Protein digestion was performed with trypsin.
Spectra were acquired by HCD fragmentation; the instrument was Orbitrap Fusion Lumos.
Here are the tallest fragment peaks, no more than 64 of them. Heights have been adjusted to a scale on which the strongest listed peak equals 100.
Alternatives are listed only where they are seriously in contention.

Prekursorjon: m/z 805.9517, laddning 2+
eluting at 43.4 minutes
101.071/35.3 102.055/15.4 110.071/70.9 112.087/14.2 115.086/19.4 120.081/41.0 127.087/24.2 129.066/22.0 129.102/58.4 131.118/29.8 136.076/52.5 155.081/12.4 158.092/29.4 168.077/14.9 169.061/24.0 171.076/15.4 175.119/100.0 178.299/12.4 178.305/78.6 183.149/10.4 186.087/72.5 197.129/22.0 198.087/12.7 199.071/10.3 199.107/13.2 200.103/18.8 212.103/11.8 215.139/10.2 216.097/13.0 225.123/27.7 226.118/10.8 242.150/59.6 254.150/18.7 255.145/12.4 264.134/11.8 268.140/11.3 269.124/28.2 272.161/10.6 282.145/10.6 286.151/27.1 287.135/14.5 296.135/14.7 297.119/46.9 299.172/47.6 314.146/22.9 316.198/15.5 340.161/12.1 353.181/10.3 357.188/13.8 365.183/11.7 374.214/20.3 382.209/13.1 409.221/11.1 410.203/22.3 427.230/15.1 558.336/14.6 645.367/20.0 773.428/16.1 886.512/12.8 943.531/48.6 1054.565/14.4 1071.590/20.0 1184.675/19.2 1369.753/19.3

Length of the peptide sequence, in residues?
15 residues in total.

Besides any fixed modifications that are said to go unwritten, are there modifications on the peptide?
The answer is no.

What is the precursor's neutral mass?
1609.889 Da, found by subtracting 1.00728 from the m/z and multiplying the difference by 2.

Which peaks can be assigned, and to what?
ion	m/z
y1	175.12
y3	374.21
y5	558.34
y6	645.37
y7	773.43
y8	886.51
y9	943.53
y10	1071.59
y11	1184.68
y13	1369.75
b2	242.15
b3	299.17
b4	427.23
y1-NH3	158.09
y2-NH3	286.15
y3-NH3	357.19
y10-NH3	1054.57
b2-NH3	225.12
b3-NH3	282.15
b4-H2O	409.22
b4-NH3	410.20
int(SAL-H2O)	254.15
int(QSA-H2O)	269.12
int(SAL)	272.16
int(QSA)	287.14
int(QGQ)	314.15
immonium Q	101.07
immonium R-NH3	112.09

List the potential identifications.
1. IQGQLQGLQSALAQR (0.99)

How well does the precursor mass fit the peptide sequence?
The mass error is -0.7 ppm, as the calculated m/z is 805.9523.

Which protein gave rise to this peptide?
MICOS complex subunit MIC60 (O3P69_009460, A0AAW0SUN8), residues 513 to 527.

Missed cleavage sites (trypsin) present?
Missed sites: 0.

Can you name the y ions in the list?
y1, y3, y5, y6, y7, y8, y9, y10, y11 and y13.